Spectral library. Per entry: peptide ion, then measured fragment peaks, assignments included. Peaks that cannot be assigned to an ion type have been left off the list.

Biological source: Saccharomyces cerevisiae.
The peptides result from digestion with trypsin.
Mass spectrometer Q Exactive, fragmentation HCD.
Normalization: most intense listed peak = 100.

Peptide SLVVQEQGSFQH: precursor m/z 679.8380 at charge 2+
101.071 5 Q immonium
110.072 9 H immonium
120.080 3 F immonium
156.076 27 y1
171.149 17 int(VV-28)
173.128 59 a2
199.143 4 int(VV)
201.123 100 b2
228.134 4 int(VQ)
258.108 5 int(QE)
266.125 3 y2-18
267.107 10 y2-17
284.135 5 y2
300.191 57 b3
327.202 3 int(VVQ)
399.260 3 b4
431.200 4 y3
471.707 4 y8-18^2+
518.234 4 y4
530.239 3 y9^2+
575.252 20 y5
685.302 3 y6-18
686.287 15 y6-17
703.316 5 y6
814.342 10 y7-18
832.354 23 y7
942.396 9 y8-18
943.385 30 y8-17
960.406 12 y8
1059.484 26 y9
1158.537 9 y10
How sure: high

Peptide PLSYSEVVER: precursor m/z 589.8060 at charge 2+
86.097 16 L/I immonium
102.055 4 E immonium
136.075 14 Y immonium
175.118 19 y1
183.149 100 a2
211.144 47 b2
280.165 7 b3-18
298.176 17 b3
502.295 7 y4
580.798 7 precursor-18^2+
631.343 4 y5
718.370 29 y6
881.433 21 y7
968.468 93 y8
1081.551 27 y9
How sure: high

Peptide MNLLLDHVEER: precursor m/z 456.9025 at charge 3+
104.053 100 M immonium
175.118 28 y1
246.090 34 b2
304.160 14 y2
341.218 10 int(NLL)
392.681 9 y6^2+
449.223 14 y7^2+
505.764 26 y8^2+
532.271 14 y4
669.328 25 y5
784.353 30 y6
897.434 32 y7
How sure: high

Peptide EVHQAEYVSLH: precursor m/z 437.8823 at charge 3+
102.055 22 a1
110.071 30 H immonium
136.075 92 Y immonium
156.076 100 y1
187.108 2 int(VS)
201.122 2 a2
228.132 2 y4^2+
266.123 7 int(HQ)
269.161 13 y2
332.159 2 int(YVS-18)
348.165 10 b3-18
350.168 3 int(YVS)
356.192 38 y3
365.194 5 int(VHQ)
366.175 4 b3
455.259 21 y4
476.223 31 b4-18
494.234 3 b4
547.262 26 b5-18
565.270 9 b5
618.321 10 y5
676.299 16 b6-18
694.313 9 b6
How sure: high